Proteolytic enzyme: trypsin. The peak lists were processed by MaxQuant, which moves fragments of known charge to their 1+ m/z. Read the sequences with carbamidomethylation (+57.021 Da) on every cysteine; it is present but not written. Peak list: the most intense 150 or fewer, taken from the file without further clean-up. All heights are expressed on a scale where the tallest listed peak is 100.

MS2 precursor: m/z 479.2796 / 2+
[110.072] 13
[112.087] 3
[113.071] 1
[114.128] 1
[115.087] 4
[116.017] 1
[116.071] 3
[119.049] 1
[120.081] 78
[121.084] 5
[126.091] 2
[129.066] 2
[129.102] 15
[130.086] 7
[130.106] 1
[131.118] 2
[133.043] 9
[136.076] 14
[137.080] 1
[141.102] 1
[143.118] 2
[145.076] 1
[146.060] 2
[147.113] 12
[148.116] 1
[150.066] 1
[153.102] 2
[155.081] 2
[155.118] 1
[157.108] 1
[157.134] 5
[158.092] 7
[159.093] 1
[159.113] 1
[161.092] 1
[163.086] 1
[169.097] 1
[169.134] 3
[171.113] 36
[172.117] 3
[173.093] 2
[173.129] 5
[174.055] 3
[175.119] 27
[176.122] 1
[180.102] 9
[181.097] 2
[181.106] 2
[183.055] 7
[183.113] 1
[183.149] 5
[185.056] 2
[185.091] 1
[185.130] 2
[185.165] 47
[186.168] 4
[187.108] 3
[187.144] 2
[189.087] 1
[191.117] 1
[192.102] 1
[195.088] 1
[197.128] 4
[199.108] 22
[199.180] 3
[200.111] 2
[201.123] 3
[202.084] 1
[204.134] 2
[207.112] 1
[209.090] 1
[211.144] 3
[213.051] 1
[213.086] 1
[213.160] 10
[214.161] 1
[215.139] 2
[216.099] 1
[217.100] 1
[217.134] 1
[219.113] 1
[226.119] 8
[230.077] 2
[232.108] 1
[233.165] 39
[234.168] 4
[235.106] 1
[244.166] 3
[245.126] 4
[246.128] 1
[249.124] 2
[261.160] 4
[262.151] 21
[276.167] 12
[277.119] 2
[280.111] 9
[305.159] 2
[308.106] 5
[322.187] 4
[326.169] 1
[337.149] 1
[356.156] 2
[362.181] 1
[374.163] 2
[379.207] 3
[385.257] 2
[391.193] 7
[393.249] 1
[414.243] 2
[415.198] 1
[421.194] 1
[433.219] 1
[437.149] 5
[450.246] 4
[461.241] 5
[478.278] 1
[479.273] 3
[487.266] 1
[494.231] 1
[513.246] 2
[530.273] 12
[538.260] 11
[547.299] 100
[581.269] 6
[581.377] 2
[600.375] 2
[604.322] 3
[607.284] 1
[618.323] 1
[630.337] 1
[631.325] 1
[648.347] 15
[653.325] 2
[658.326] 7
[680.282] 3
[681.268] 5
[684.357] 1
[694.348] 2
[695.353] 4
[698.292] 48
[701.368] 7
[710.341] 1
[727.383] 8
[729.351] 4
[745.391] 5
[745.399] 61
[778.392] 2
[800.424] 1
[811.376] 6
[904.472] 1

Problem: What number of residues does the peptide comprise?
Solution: The peptide is 8 residues long.

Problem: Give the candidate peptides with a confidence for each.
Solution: {"VLPTPQFR": 0.99}

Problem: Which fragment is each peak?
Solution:
ion	m/z
imm. R-NH3	112.087
imm. F	120.081
imm. F isotope	121.084
y(1)-H2O	157.108
y(1)-NH3	158.092
int. PT-CO	171.113
int. PT-CO isotope	172.117
y(1)	175.119
y(1) isotope	176.122
int. PT-H2O	181.097
int. LP-CO	183.149
a(2)	185.165
a(2) isotope	186.168
int. PT	199.108
int. PT isotope	200.111
int. LP	211.144
b(2)	213.160
b(2) isotope	214.161
int. PQ	226.119
y(2)-NH3	305.159
y(2)	322.187
b(4)-H2O	393.249
y(3)-NH3	433.219
y(3)	450.246
y(4)-NH3	530.273
y(4)	547.299
y(5)-H2O	630.337
y(5)-NH3	631.325
y(5)	648.347
y(6)-H2O	727.383
y(6)	745.399